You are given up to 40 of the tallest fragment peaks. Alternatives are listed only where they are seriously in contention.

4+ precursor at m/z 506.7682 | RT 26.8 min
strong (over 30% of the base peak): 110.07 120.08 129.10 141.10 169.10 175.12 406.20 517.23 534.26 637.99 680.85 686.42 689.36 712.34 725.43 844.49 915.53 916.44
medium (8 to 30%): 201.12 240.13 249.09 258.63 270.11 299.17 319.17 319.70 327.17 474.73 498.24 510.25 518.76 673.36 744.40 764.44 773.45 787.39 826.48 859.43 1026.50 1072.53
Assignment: QGLTKDAHNALLDIQSSGR
Confidence: 0.90
PTMs: none
Calculated mass: 2023.0447 Da
Precursor error: -0.5 ppm
Explained intensity: 33%
Backbone bonds with an ion: 7 of 18
Assignments: 110.07 -> H immonium | 175.12 -> y1 | 258.63 -> y5-18(2+) | 299.17 -> b3 | 319.17 -> y3 | 406.20 -> y4 | 474.73 -> b9-17(2+) | 510.25 -> b10-17(2+) | 517.23 -> y5-17 | 518.76 -> b10(2+) | 534.26 -> y5 | 680.85 -> b13-17(2+) | 689.36 -> b13(2+)

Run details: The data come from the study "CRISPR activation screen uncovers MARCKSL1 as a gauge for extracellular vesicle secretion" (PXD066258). Derived from Homo sapiens. enzyme=trypsin. Fragment ions were generated by HCD.